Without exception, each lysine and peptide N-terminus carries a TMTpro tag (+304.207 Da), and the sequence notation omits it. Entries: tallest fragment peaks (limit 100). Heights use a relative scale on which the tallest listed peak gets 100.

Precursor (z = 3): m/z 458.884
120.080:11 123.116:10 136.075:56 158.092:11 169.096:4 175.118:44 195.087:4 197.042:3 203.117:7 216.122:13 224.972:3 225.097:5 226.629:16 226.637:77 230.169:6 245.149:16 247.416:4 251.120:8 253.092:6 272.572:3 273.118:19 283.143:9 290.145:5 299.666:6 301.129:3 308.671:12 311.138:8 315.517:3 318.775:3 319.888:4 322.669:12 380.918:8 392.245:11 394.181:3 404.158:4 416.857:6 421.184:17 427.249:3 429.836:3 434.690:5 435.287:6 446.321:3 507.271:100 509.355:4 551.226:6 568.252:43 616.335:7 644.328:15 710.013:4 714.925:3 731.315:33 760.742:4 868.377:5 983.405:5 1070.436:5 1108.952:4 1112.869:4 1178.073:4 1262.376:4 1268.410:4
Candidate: SDHYFMDR, probability 0.99
Chemical formula: C54[13C]7H88N14[15N]2O18S; Calculated mass: 1373.6359 Da; Matched intensity: 62%; Taxon: Mus musculus; Observed mass: 1373.630 Da; Residues whose order the peaks leave open: none
What each peak is: b(2)+ 507.271 | Imm-Y 136.075 | y(1)+ 175.118 | y(4)+ 568.252 | y(5)+ 731.315 | y(2)-NH3+ 273.118 | y(3)+ 421.184 | b(3)+ 644.328 | b(3)++ 322.669 | y(1)-NH3+ 158.092 | b(1)+ 392.245 | Imm-F 120.080 | internal YF-CO 283.143 | internal YF 311.138 | a(3)+ 616.335 | internal DH 253.092 | y(4)-NH3+ 551.226 | internal DH-CO 225.097 | y(6)+ 868.377 | y(6)++ 434.690 | y(2)+ 290.145 | y(7)+ 983.405 | y(3)-NH3+ 404.158 | internal HY 301.129

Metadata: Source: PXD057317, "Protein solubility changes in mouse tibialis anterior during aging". The analysed material came from Mus musculus. Experimental condition: material: tibialis anterior muscle; fraction: 54. Enzyme: trypsin. Mass spectrometer Orbitrap Exploris 480, fragmentation HCD.